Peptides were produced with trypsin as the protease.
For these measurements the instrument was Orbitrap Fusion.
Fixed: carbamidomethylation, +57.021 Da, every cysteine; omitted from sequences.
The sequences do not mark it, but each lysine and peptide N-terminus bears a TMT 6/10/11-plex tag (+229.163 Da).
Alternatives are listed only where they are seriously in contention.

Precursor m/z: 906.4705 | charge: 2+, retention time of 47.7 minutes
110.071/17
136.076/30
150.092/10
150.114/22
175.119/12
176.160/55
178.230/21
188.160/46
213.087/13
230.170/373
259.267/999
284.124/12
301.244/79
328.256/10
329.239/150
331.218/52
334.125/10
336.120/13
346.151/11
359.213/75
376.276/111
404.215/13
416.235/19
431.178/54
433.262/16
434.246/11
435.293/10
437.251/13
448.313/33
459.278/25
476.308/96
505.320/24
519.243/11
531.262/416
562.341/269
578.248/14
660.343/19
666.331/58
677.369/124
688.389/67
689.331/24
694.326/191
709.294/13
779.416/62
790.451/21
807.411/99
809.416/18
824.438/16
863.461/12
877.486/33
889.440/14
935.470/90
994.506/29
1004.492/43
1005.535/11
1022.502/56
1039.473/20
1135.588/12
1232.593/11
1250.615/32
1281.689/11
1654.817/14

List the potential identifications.
EGDYIQSIN[+0.9840]GEK
Reliability: secure, 99%

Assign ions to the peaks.
b3 (531.262), whole tag (230.170), y3 (562.341), b4 (694.326), y4 (677.369), y1 (376.276), b5 (807.411), b6 (935.470), b1 (359.213), a5 (779.416), a4 (666.331), b7 (1022.502), a1 (331.218), b7-H2O (1004.492), y6 (877.486), b9 (1250.615), immonium Y (136.076), a7 (994.506), y2 (505.320), y5 (790.451), b2 (416.235), y4-NH3 (660.343), int GDY (336.120), b8 (1135.588), b9-H2O (1232.593), y7 (1005.535), y9 (1281.689)

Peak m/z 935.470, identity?
m/z 935.470: b6, the first 6 residues (EGDYIQ), charge 1+.

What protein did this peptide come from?
Regulator of sigma-W protease RasP (rasP, O31754), residues 222 to 233.

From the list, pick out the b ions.
b1, b2, b3, b4, b5, b6, b7, b8 and b9.